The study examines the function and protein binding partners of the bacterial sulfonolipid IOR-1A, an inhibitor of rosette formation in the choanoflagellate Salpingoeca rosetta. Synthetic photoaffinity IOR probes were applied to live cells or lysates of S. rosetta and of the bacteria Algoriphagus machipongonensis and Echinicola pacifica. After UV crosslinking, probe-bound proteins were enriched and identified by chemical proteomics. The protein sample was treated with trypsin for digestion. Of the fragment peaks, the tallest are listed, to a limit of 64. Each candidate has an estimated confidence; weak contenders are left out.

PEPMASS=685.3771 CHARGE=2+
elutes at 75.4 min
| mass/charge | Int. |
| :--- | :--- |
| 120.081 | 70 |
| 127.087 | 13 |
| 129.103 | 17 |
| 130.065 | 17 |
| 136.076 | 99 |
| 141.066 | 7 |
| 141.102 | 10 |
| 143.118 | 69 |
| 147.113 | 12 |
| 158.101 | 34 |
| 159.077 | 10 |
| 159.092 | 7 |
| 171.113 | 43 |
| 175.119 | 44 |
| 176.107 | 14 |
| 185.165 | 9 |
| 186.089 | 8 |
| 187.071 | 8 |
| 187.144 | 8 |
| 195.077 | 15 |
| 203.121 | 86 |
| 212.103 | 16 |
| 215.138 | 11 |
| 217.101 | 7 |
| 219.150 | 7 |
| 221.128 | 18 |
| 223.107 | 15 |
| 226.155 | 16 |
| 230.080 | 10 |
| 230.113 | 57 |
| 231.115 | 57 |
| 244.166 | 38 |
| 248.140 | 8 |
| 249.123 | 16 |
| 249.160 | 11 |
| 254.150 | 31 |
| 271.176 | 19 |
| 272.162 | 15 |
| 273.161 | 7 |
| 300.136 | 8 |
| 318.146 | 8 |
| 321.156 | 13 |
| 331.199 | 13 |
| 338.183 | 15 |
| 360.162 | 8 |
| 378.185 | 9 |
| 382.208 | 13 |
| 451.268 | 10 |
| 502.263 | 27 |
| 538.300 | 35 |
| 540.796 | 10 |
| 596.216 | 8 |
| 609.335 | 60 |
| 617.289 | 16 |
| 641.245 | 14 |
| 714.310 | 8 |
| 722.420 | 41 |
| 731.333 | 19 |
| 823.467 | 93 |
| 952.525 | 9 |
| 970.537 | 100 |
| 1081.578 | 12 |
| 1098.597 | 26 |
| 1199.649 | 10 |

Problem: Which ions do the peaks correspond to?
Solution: 175.119 = y1+, 338.183 = y2+, 451.268 = y3+, 538.300 = y4+, 609.335 = y5+, 722.420 = y6+, 823.467 = y7+, 970.537 = y8+, 1098.597 = y9+, 1199.649 = y10+, 171.113 = b2+, 272.162 = b3+, 321.156 = y2-NH3+, 952.525 = y8-H2O+, 1081.578 = y9-NH3+, 540.796 = y9-H2O++, 254.150 = b3-H2O+, 382.208 = b4-H2O+, 143.118 = a2+, 244.166 = a3+, 141.066 = internal-AS-H2O, 159.077 = internal-AS, 187.144 = internal-LT-CO, 212.103 = internal-TQ-H2O, 215.138 = internal-LT, 221.128 = internal-FT-CO, 230.113 = internal-TQ, 231.115 = internal-FT-H2O, 249.123 = internal-FT, 120.081 = imm. F, 136.076 = imm. Y

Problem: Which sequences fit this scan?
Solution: GLTQFTLASLYR
Certainty: 99%
Alternatives: none in contention

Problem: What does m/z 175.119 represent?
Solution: m/z 175.119 = y1+; the last residue (R), charge 1+.